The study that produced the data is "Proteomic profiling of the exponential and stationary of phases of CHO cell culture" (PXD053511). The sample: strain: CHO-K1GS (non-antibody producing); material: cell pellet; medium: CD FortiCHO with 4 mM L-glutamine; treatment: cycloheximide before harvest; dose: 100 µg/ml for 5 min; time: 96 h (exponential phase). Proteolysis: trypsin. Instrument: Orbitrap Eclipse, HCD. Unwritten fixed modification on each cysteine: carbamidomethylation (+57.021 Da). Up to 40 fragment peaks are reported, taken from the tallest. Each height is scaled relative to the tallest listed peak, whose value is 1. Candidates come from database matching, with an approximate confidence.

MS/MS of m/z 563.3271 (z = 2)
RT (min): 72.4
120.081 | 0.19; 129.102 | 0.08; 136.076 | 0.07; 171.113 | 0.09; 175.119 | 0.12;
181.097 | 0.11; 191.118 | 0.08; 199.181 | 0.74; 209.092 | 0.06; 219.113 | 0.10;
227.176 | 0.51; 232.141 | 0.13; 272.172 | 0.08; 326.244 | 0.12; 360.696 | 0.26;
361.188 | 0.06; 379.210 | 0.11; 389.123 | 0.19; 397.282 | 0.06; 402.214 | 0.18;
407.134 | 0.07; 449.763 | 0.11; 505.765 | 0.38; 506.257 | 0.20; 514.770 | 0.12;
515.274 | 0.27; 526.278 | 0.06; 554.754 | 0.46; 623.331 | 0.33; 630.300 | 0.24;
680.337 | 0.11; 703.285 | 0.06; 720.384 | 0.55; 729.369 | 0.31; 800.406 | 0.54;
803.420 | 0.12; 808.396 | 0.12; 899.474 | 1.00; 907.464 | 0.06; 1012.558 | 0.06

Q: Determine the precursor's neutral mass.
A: 1124.640 Da, which is the difference m/z − 1.00728 multiplied by 2.

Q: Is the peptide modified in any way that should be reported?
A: No reportable modification.

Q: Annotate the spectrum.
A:
175.119  y1 +R
272.172  y2 +P
515.274  y4 +GW
630.300  y5 +D
729.369  y6 +V
800.406  y7 +A
899.474  y8 +V
1012.558  y9 +I
227.176  b2 +II
326.244  b3 +V
397.282  b4 +A
199.181  a2
171.113  VA internal

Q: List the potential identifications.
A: IIVAVDGWPR
Match confidence: confident
Other possibilities: none close

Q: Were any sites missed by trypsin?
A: No, none.

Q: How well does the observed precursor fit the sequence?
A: Calculation gives m/z 563.3244, hence an error of +4.8 ppm.